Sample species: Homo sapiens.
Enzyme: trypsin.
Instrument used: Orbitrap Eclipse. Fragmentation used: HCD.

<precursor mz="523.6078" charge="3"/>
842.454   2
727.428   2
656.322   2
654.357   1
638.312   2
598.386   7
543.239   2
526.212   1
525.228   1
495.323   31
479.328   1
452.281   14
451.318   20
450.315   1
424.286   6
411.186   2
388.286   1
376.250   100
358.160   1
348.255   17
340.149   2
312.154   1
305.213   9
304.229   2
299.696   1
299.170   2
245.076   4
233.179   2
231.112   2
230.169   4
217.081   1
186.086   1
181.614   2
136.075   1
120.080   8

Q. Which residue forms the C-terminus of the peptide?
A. K = lysine.

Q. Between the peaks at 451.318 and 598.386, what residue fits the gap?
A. The observed gap, 147.068, agrees with the residue mass of phenylalanine (F), 147.068.

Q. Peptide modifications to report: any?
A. Yes; a TMTpro tag on K11.

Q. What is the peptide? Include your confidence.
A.
1) EDIANLADEFK(+304.21) (99%)

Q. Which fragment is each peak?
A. 120.080 [imm. F] | 217.081 [a2] | 245.076 [b2] | 299.170 [internal-IAN] | 299.696 [y2 2+] | 305.213 [whole tag] | 340.149 [b3-H2O] | 358.160 [b3] | 411.186 [b4-H2O] | 451.318 [y1] | 525.228 [b5-H2O] | 526.212 [b5-NH3] | 543.239 [b5] | 598.386 [y2] | 638.312 [b6-H2O] | 654.357 [y9-NH3 2+] | 656.322 [b6] | 727.428 [y3] | 842.454 [y4]

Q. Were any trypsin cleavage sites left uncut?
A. There are none.

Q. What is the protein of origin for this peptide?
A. Aconitate hydratase, mitochondrial (ACO2, Q99798), residues 313 to 323.

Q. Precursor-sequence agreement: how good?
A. The calculated m/z comes out at 523.6091, for an error of -2.5 ppm.

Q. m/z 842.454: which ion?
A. Identity of m/z 842.454: y4 - the last 4 residues (DEFK), charge 1+.